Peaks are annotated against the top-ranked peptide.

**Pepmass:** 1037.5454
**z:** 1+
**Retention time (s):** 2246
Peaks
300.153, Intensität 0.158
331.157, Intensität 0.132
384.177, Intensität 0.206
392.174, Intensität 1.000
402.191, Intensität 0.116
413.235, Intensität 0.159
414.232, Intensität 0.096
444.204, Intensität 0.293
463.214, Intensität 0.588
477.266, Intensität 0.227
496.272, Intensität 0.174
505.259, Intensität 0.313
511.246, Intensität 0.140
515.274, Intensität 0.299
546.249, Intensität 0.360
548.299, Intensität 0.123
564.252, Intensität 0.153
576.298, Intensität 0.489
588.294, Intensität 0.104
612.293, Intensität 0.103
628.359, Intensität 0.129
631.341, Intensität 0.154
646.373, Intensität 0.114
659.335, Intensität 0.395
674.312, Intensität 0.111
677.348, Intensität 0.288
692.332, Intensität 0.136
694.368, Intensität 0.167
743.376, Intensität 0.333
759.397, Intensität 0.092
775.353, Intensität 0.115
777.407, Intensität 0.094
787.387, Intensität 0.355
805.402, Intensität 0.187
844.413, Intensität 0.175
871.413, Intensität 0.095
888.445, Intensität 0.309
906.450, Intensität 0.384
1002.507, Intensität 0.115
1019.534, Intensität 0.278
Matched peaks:
y6 646.373
b3 392.174
b4 505.259
b5 576.298
b6 677.348
b7 805.402
b8 906.450
y5-H2O 515.274
y6-H2O 628.359
b6-H2O 659.335
b7-H2O 787.387
b8-H2O 888.445
a4 477.266
a5 548.299
a7 777.407
precursor-H2O 1019.534
int. DLA 300.153
int. TQT 331.157
int. ATQT 402.191
int. LATQ 414.232
int. YDLA 463.214
ID: IYDLATQTL - 99%
Molecular formula: C47H76N10O16
Theoretical neutral mass: 1036.5441 Da
Cleavages seen: 6 of 8
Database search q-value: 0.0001
Protein match: Angio-associated migratory cell protein (AAMP, Q13685)
Position in protein: 343-351
Species: Homo sapiens
Order not fixed by the main ion series: I1-D3

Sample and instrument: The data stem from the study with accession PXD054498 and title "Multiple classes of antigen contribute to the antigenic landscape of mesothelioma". Derived from Homo sapiens. Sample details: material: pleural effusion cells; clinical group: epithelioid malignant pleural mesothelioma; extract: HLA class I peptides (W6/32 immunoprecipitation). Peptides analyzed as is, no protease digest. The instrument in this experiment was Bruker Daltonics timsTOF series.